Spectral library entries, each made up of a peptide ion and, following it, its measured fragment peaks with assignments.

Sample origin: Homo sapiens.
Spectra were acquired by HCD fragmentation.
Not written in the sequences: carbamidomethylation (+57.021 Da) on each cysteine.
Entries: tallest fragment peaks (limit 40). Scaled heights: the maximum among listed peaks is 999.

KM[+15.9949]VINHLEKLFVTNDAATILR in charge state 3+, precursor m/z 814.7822
120.082 111 immonium F
175.120 53 y1
199.182 316
227.177 170
232.142 34
233.167 163
244.094 36
261.162 222
288.205 20 y2
329.159 20
346.186 85
355.074 35
360.231 33 int(LFV)
433.206 205
442.210 144
470.264 40
493.257 118
498.274 32
499.256 32
502.340 34 y4
555.294 165
573.378 71 y5
599.256 20
640.326 216
644.413 152 y6
667.374 46 y12++
678.375 34
689.365 52
730.277 52
755.355 333
759.444 63 y7
805.897 47
866.392 81
873.482 119 y8
883.413 432
974.535 310 y9
996.500 53
1073.598 160 y10
1109.584 712
1333.760 999 y12
Est. probability: 90%

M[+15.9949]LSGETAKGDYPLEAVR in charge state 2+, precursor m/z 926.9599
129.102 353
147.112 57
157.134 209
169.134 191
175.119 412 y1
185.128 65
197.128 136 b2-CH4SO
233.132 414 a2
261.127 320 b2
272.170 64
274.102 115 int(SGE)
345.224 252 y3
348.159 112 b3
357.139 65
428.176 59
446.186 64
470.222 103 b5-CH4SO
494.275 127
527.329 62
684.403 412 y6
705.873 147
753.383 115 y14++
796.898 140 y15++
797.401 232 y15++ M+1
847.467 999 y7
853.425 55
863.387 771
886.456 135
894.960 486 p-CH4SO++
899.493 58
962.488 124 y8
1019.512 959 y9
1147.608 427 y10
1218.654 274 y11
1219.629 194
1319.690 280 y12
1410.739 135
1505.755 136 y14
1592.775 197 y15
1593.788 228 y15 M+1
Est. probability: 99%

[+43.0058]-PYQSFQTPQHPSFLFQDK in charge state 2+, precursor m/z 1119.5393
110.072 124 immonium H
113.072 114 a1
120.081 163 immonium F
129.102 167 y1-H2O
130.086 116 y1-NH3
136.075 113 immonium Y
138.055 590
141.066 838 b1
143.118 126
168.066 116
190.051 233
204.086 144
216.098 149 int(QS)
221.958 209
221.984 520
244.093 134 int(QD)
261.122 149
262.141 124 y2
272.071 119
276.134 222 a2
292.129 126 int(YQ)
304.128 486 b2
321.156 154
386.113 133
389.181 170
432.188 395 b3
501.208 475 b4-H2O
514.197 120
519.221 415 b4
537.271 564 y4
981.503 999 y8
1005.592 136
1098.030 228
1100.560 173 y9-H2O
1185.607 118
1197.566 144
1242.615 126
1343.679 998 y11
1444.709 232 y12
1806.878 145 y15
Est. probability: 99%